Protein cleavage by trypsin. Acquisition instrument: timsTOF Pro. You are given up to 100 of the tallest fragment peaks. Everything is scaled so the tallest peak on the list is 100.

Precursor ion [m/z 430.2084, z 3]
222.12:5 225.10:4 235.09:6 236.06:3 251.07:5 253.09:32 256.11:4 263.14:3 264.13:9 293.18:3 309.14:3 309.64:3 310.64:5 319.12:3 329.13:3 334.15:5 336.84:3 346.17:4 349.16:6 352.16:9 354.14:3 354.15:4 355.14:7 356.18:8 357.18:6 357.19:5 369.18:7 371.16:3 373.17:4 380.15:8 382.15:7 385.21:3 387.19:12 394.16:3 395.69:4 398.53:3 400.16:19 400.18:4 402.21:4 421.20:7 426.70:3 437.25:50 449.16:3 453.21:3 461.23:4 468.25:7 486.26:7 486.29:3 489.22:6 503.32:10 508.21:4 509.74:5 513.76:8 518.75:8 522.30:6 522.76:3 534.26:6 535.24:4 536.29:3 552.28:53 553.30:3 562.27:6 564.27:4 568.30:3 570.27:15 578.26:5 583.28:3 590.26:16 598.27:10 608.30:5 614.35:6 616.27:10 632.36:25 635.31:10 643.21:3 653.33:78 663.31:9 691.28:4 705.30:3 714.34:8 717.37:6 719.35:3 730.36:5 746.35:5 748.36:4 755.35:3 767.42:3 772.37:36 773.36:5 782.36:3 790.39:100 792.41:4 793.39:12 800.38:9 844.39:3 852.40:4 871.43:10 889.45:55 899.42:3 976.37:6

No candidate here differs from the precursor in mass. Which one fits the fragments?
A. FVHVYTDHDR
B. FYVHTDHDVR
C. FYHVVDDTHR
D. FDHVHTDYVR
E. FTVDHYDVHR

D. Matches (b and y ions) = 1 for A, 1 for B, 1 for C, 10 for D and 1 for E.

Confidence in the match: almost certain, 99%
Matched peaks: 225.10 (int. DH-CO), 253.09 (int. DH), 263.14 (int. YV), 309.64 (b5-H2O²⁺), 352.16 (int. DHV), 354.14 (int. HTD), 369.18 (b6²⁺), 380.15 (int. TDY), 382.15 (b3-H2O), 395.69 (y6²⁺), 400.16 (b3), 437.25 (y3), 453.21 (int. VHTD), 489.22 (int. DHVH), 508.21 (b8²⁺), 513.76 (y8²⁺), 534.26 (y4-H2O), 535.24 (y4-NH3), 552.28 (y4), 562.27 (y9-H2O²⁺), 635.31 (y5-H2O), 653.33 (y5), 772.37 (y6-H2O), 773.36 (y6-NH3), 790.39 (y6), 871.43 (y7-H2O), 889.45 (y7)